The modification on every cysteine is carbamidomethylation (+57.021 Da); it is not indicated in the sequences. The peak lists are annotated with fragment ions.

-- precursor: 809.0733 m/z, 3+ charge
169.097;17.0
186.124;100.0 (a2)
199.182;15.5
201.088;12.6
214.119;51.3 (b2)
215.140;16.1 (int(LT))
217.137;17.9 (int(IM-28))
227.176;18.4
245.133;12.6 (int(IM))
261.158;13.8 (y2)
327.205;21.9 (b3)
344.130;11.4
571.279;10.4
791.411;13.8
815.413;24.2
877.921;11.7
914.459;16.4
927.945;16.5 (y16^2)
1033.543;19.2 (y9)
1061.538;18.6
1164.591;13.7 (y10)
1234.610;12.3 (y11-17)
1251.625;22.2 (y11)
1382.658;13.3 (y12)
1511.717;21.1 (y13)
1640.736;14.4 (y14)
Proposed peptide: NVIMLTLEEMSMSSDKLELNK, secure, 99%
PTMs: none
Mass error: +1.3 ppm
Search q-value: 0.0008
Measured neutral mass: 2424.198 Da
Order taken from the database: N1-V2, M4-L5, T6-L7, S13-L19, N20-K21

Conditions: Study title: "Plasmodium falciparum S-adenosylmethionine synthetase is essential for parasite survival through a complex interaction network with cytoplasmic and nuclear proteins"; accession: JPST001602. enzyme=trypsin. Note that fragmentation was by HCD.